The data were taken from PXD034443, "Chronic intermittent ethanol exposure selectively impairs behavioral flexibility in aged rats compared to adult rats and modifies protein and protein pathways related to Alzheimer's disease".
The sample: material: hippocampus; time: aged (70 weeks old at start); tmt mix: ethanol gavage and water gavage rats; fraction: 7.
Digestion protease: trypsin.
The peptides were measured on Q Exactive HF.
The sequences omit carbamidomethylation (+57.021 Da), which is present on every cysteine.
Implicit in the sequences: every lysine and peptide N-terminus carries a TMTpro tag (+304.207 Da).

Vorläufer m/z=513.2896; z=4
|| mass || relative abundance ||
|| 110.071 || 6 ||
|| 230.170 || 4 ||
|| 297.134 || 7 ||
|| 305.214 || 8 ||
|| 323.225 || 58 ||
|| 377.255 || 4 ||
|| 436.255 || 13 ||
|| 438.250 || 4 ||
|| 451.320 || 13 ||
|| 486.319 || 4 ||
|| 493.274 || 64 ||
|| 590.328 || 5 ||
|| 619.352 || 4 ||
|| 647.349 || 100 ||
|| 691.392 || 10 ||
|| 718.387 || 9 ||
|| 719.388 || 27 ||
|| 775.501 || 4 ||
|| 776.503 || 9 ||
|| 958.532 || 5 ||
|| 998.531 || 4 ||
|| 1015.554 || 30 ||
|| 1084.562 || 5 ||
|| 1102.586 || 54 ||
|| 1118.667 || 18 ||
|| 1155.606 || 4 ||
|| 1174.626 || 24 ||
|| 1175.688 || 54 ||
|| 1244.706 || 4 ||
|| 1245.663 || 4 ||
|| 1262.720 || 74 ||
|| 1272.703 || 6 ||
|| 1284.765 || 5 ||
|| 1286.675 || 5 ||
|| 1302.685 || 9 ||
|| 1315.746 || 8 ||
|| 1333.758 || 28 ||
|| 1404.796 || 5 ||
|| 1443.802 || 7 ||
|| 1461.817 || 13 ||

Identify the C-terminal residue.
It is lysine (K).

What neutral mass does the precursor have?
Neutral mass: 2049.129 Da; formula: (m/z − 1.00728) × 4.

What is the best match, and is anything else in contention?
MGPGAASGGERPNLK
Chance of being right: 99%
Other contenders: -

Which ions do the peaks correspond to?
647.349 is b4, 493.274 is b2, 436.255 is b1, 451.320 is y1, 718.387 is b5, 305.214 is intact tag, 1443.802 is y12-NH3, 590.328 is b3, 619.352 is a4, 775.501 is y4

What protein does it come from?
Ras-related protein Rab-1B (Rab1b, P10536), residues 173 to 187 (not unique: other genes encoding it, 1).

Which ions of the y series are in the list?
y1 and y4.

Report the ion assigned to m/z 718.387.
m/z 718.387 is b5: the first 5 residues (MGPGA), charge 1+.

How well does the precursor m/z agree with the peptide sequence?
We calculate m/z 513.2894, so the error is +0.3 ppm.